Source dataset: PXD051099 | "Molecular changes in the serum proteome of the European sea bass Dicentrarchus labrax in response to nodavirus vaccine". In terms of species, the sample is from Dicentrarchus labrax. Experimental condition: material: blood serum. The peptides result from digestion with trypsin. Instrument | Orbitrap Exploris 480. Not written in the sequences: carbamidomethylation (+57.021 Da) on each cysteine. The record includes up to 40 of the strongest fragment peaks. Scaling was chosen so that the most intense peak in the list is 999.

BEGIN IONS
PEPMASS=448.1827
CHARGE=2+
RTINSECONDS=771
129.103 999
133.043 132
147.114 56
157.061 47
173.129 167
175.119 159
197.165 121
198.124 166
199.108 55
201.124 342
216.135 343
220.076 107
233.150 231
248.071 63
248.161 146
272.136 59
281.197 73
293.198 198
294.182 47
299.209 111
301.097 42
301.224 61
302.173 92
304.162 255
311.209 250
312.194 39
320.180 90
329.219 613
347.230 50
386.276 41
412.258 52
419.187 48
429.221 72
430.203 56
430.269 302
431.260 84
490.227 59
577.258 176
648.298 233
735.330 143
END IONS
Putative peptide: CSASADER (0.99)
Monoisotopic mass: 894.3501 Da | Error: +0.8 ppm | Precursor neutral mass: 894.351 Da
Interpreted peaks: 133.04 a_1+, 175.12 y_1+, 220.08 a_2+, 248.07 b_2+, 301.10 b_3-H2O+, 304.16 y_2+, 419.19 y_3+, 490.23 y_4+, 577.26 y_5+, 648.30 y_6+, 735.33 y_7+